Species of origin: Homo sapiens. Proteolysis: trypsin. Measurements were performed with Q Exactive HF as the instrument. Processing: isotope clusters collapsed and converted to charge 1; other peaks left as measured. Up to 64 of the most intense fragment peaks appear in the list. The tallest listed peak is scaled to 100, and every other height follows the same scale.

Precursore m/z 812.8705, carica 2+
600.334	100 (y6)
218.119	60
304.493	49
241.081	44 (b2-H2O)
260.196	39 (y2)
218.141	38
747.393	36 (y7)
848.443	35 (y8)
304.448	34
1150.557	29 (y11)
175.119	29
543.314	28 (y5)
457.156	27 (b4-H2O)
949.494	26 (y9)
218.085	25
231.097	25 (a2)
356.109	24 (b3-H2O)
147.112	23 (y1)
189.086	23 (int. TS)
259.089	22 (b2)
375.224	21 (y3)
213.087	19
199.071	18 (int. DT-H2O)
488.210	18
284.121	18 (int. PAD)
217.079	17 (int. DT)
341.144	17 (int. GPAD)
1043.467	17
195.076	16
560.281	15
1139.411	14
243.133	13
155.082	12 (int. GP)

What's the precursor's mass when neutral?
M = (m/z − 1.00728) × 2 = 1623.726 Da.

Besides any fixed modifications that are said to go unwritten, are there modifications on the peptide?
No, there is none to report.

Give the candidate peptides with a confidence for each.
EEDTSNTTFGPADLK
Conf.: 99%
Alternative assignments: -

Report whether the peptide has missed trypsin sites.
No.

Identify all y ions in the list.
y1, y2, y3, y5, y6, y7, y8, y9 and y11.

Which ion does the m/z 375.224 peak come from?
Peak at m/z 375.224, assigned y3: the last 3 residues (DLK), charge 1+.